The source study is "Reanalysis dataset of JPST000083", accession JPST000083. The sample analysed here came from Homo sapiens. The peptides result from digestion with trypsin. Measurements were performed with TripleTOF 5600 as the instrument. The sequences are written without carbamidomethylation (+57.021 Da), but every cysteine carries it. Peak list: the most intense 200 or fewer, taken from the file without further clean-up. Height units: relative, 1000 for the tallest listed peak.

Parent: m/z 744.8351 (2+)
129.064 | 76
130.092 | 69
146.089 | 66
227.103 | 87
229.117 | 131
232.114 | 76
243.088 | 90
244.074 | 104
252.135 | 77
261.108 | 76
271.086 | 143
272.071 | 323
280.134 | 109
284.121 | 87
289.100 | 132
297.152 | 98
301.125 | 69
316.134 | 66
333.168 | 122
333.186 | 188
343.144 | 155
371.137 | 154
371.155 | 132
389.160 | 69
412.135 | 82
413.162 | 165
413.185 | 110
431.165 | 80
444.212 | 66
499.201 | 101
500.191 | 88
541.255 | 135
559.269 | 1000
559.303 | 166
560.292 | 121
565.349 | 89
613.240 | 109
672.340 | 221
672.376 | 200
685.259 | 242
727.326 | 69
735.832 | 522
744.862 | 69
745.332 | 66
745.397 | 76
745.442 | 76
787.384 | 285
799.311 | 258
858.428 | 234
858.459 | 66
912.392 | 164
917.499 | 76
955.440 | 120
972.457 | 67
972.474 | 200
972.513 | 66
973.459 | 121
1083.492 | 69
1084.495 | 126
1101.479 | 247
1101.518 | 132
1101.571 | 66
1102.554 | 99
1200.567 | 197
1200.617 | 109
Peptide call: QCVENADLPEGEK
Match probability: 99%
Not ruled out: none
Modifications: only the fixed ones
Monoisotopic mass: 1487.6562 Da
Precursor mass error: -0.4 ppm
Intensity explained: 53%
Bond coverage: 6 of 12
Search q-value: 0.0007
Taxon: Homo sapiens
Residues the ladder does not order: Q1-C2, D7-L8, P9-K13
Matched peaks:
y(5): 559.269
prec-H2O²⁺: 735.832
b(2)-NH3: 272.071
y(7): 787.384
b(7)-H2O: 799.311
b(6)-NH3: 685.259
y(8): 858.428
y(11): 1200.567
b(8)-H2O: 912.392
b(3)-NH3: 371.137
b(2)-H2O: 271.086
y(5)-H2O: 541.255
b(2): 289.100
y(10): 1101.518
int(VE): 229.117
y(10)-NH3: 1084.495
y(9)-NH3: 955.440
b(5)-H2O: 613.240
b(4)-H2O: 499.201
b(4)-NH3: 500.191
int(PE): 227.103
y(10)-H2O: 1083.492
y(9): 972.457
y(4)-H2O: 444.212